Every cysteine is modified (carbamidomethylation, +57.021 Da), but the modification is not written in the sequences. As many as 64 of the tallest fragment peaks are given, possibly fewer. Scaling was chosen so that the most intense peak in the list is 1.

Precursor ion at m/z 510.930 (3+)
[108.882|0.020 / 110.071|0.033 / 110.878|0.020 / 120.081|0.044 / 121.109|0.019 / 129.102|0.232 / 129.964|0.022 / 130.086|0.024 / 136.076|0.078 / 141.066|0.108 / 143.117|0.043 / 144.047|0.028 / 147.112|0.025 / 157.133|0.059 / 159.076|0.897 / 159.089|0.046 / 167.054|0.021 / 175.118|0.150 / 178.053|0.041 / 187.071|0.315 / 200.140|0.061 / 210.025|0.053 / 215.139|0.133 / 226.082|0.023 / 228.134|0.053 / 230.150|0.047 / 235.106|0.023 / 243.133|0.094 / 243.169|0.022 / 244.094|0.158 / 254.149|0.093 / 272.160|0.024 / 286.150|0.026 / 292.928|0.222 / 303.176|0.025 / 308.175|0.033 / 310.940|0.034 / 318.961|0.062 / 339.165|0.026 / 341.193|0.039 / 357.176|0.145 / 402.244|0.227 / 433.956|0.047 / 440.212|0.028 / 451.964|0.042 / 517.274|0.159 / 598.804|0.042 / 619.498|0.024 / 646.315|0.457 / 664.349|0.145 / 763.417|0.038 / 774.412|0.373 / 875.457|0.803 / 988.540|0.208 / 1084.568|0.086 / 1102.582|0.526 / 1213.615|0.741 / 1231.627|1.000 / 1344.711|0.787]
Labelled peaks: 175.118: y(1), 303.176: y(2), 402.244: y(3), 517.274: y(4), 646.315: y(5), 774.412: y(6), 875.457: y(7), 988.540: y(8), 1102.582: y(9), 1231.627: y(10), 1344.711: y(11), 187.071: b(2), 286.150: y(2)-NH3, 1084.568: y(9)-H2O, 1213.615: y(10)-H2O, 664.349: y(11)-NH3(2+), 159.076: a(2), 272.160: a(3), 200.140: int. NL-CO, 215.139: int. LT, 226.082: int. EN-H2O, 228.134: int. NL, 230.150: int. TK, 243.133: int. IE, 244.094: int. EN, 339.165: int. IEN-H2O, 357.176: int. IEN
Match: DAIENLTKEDVQR (prob. 99%)
Modified residues: none
Elemental formula: C63H107N19O25
Matched intensity: 82%
Backbone bonds with an ion: 11 of 12
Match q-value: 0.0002
Source protein: Zinc protease (SAMN05444388_1068, A0A1M5PRW3)
Organism: Flavobacterium johnsoniae
Measured neutral mass: 1529.768 Da

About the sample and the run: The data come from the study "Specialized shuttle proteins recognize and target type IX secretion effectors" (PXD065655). Organism: Flavobacterium johnsoniae. The sample: strain: CJ1827 (streptomycin-resistant derivative of ATCC 17061); material: cell lysate; medium: Casitone Yeast Extract (CYE); extract: anti-GFP co-immunoprecipitation after DSSO cross-linking. enzyme=trypsin. The data come from Q Exactive Plus. Fragment m/z values are singly charged equivalents where a charge could be assigned, and as recorded otherwise.